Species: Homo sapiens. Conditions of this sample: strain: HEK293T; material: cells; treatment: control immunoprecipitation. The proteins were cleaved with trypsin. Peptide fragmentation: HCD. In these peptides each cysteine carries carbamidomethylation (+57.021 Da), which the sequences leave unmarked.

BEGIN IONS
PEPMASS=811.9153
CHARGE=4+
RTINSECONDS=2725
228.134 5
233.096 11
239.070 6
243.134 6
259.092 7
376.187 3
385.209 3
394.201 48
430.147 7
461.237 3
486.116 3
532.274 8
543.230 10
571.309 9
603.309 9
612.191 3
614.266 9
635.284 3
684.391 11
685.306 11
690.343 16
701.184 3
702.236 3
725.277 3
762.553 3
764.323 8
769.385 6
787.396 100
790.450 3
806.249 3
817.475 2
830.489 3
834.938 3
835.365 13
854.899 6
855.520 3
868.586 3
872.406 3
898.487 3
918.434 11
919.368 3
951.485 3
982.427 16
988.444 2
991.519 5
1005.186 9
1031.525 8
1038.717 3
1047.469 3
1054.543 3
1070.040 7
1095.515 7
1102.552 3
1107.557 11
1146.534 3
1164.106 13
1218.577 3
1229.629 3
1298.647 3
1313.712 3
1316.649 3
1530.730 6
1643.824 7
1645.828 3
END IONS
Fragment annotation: 461.237: y4 | 532.274: y5 +A | 603.309: y6 +A | 690.343: y7 +S | 787.396: y8 +P | 394.201: y8^2+ | 918.434: y9 +M | 1031.525: y10 +L | 1102.552: y11 +A | 233.096: b2 +TM | 919.368: b8 | 1047.469: b9 +K | 1146.534: b10 +V | 1316.649: b12 +AV | 1530.730: b14 +DV | 1643.824: b15 +L | 1107.557: b20^2+ | 1164.106: b21^2+ +L | 1229.629: b22^2+ +M | 769.385: y8-H2O | 898.487: y17-H2O^2+ | 243.134: int EL | 385.209: int VAVD
Candidates, best first:
* TMLDEDDVKVAVDVLKELEALMPSAAGQEK [0.99]
Precursor mass error: +2.0 ppm
Share of listed intensity explained: 57%
Bond coverage: 15 of 29
Protein: ATP-dependent RNA helicase DHX8 (DHX8, Q14562)
Residues: 132-161